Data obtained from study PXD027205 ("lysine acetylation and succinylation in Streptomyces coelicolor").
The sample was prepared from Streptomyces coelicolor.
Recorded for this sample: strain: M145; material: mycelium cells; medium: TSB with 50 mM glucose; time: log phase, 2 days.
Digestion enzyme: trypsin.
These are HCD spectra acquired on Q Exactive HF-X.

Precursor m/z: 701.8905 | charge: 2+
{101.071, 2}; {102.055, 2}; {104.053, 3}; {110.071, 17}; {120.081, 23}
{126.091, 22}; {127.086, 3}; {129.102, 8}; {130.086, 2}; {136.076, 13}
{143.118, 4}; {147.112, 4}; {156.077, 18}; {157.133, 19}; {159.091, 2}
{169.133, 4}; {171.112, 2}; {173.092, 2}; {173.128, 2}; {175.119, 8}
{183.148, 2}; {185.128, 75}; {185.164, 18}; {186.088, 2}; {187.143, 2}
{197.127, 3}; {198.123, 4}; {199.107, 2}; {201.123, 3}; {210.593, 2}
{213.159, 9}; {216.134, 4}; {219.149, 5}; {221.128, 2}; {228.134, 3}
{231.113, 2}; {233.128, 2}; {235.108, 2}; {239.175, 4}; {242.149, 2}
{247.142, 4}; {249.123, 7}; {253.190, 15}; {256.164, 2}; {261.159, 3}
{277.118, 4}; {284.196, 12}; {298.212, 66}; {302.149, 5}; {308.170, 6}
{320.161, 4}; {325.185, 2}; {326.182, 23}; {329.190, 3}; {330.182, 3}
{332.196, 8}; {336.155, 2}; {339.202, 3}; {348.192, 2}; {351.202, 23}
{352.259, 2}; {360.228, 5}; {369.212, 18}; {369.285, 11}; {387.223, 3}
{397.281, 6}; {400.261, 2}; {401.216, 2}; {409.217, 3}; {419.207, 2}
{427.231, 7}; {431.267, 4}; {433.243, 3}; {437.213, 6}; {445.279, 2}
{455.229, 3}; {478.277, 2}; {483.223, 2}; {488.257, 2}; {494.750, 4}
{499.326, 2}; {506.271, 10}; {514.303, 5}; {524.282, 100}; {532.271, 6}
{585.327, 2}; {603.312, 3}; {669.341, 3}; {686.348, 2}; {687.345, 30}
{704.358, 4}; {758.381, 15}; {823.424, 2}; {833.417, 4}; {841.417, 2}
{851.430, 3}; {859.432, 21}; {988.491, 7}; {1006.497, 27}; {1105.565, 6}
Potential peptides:
1. LALVFTAYPTK[Acetyl]H	0.99
Mods: acetylation on K11
Molecular formula: C68H103N15O17
Theoretical neutral mass: 1401.7656 Da
Mass error: +0.6 ppm
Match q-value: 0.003
Protein match: Cobalamin biosynthesis protein (cobN, Q9RJ19)
Species: Streptomyces coelicolor
Measured neutral mass: 1401.766 Da
Order not shown by the fragments: L1-A2
Interpreted peaks:
y1	156.08
y2	326.18
y3	427.23
y4	524.28
y5	687.35
y6	758.38
y7	859.43
y8	1006.50
y9	1105.57
b2	185.13
b3	298.21
b4	397.28
y2-H2O	308.17
y3-H2O	409.22
y4-H2O	506.27
y5-H2O	669.34
y7-H2O	841.42
y8-H2O	988.49
y8-H2O++	494.75
a2	157.13
a4	369.29
PT-CO internal	171.11
TA internal	173.09
LV-CO internal	185.16
PT internal	199.11
LV internal	213.16
VF-CO internal	219.15
FT-CO internal	221.13
FT-H2O internal	231.11
AY internal	235.11
VF internal	247.14
FT internal	249.12
ALV internal	284.20
FTA-H2O internal	302.15
FTA internal	320.16
VFT-H2O internal	330.18
TAY internal	336.16
VFT internal	348.19
PTK[Acetyl]-H2O internal	351.20
LVF internal	360.23
PTK[Acetyl] internal	369.21
ALVF internal	431.27
FTAY internal	483.22
immonium H	110.07
immonium F	120.08
immonium K(ac)-NH3	126.09
immonium Y	136.08
immonium K(ac)	143.12